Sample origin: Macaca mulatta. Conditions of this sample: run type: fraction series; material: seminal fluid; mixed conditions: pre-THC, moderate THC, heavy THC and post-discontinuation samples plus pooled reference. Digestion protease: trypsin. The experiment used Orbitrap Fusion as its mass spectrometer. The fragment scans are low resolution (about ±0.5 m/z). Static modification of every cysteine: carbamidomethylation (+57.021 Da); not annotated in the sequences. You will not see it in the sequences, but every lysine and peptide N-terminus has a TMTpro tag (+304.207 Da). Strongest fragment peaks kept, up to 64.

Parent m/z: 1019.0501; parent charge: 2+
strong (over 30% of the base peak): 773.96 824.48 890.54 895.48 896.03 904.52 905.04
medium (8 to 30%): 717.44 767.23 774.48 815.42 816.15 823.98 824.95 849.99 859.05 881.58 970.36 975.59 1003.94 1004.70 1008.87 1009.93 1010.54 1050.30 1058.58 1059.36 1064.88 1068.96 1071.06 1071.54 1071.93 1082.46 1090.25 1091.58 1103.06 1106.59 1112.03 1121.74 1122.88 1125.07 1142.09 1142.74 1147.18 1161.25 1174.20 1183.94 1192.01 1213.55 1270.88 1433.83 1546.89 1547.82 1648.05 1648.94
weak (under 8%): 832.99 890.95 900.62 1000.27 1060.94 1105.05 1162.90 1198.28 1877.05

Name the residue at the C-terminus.
Asparagine, written N.

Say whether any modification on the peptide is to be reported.
No, none.

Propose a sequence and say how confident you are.
KYEIQYLTCPN
Probability correct: 0.99
Close rivals: none

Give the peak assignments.
717.44 [b6²⁺]; 773.96 [b7²⁺]; 824.48 [b8²⁺]; 895.48 [y7]; 900.62 [b2]; 904.52 [b9²⁺]; 1142.74 [b4]; 1270.88 [b5]; 1433.83 [b6]; 1546.89 [b7]; 1547.82 [b7 13C]; 1648.05 [b8]; 1648.94 [b8 13C]; 1877.05 [a10]

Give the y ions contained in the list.
y7.

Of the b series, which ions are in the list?
b2, b4, b5, b6, b7, b8 and b9.